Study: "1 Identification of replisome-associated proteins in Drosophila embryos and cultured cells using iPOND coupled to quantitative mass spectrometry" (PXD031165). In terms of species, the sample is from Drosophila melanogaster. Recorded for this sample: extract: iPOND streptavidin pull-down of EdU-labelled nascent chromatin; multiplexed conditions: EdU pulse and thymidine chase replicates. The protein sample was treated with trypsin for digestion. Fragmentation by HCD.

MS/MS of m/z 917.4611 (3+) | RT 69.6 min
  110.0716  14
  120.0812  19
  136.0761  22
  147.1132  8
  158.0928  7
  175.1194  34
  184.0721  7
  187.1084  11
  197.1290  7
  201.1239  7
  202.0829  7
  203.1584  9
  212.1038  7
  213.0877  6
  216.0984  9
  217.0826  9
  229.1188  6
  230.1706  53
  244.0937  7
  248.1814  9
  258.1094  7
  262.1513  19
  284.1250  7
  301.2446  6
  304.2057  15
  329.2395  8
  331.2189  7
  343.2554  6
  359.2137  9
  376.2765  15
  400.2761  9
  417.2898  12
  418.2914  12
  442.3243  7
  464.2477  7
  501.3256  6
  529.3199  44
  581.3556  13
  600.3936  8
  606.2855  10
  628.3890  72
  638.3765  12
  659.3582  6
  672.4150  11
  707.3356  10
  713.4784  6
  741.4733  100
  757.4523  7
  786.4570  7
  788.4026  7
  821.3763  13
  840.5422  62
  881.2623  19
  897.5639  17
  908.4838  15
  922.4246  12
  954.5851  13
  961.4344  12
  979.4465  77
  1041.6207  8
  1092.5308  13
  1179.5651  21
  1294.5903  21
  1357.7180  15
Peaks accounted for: 175.1194 y1 +R; 262.1513 y2 +S; 606.2855 y5 +SQE; 707.3356 y6 +T; 821.3763 y7 +N; 922.4246 y8 +T; 979.4465 y9 +G; 1092.5308 y10 +I; 1179.5651 y11 +S; 1294.5903 y12 +D; 400.2761 b2 +[TMT6plex]-GI; 529.3199 b3 +E; 628.3890 b4 +V; 741.4733 b5 +L; 840.5422 b6 +V; 897.5639 b7 +G; 954.5851 b8 +G; 1041.6207 b9 +S; 1357.7180 b13; 158.0928 y1-NH3; 961.4344 y9-H2O; 501.3256 a3; 600.3936 a4; 713.4784 a5; 184.0721 GGS-H2O internal; 201.1239 SI internal; 202.0829 GGS internal; 216.0984 TN internal; 217.0826 ES internal; 229.1188 EV internal; 258.1094 QE internal; 230.1706 whole tag
Match: [TMT6plex]-GIEVLVGGSGGSDVDSIGTNTSQESR [99%]
Elemental formula: C109[13C]4H189N32[15N]O46
Explained intensity: 69%
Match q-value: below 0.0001
Neutral mass: 2749.361 Da
Order not shown by the fragments: G1-I2, G10-D13, S22-E24